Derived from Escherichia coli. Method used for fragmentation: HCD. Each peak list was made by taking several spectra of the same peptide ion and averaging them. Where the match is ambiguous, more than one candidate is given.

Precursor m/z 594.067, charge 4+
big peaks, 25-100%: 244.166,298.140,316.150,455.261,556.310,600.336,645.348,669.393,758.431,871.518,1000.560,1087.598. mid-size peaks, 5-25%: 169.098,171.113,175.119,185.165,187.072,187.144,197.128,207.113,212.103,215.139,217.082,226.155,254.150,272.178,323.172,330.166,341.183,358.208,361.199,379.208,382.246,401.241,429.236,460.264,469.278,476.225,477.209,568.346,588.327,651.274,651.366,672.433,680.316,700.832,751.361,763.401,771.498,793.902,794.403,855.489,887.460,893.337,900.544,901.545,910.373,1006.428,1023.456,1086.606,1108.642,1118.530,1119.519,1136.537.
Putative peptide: QIHDWN[Deamidated]DLIKPGVSVITPN[Deamidated]PK
Match probability: 0.75
Also possible: Q[Deamidated]IHDWN[Deamidated]DLIKPGVSVITPNPK - 0.15
Protein: Sulfate-binding protein (sbp, P0AG78); Protein positions: 127-147; Organism: Escherichia coli
Fragment ions (best match): 244.166 y2; 379.208 b3; 680.316 b5; 910.373 b7; 1023.456 b8; 1136.537 b9; 226.155 y2-18; 341.183 y3-18; 361.199 b3-18; 476.225 b4-18; 477.209 b4-17; 893.337 b7-17; 1006.428 b8-17; 1118.530 b9-18; 1119.519 b9-17; 793.902 b14-18^2; 794.403 b14-17^2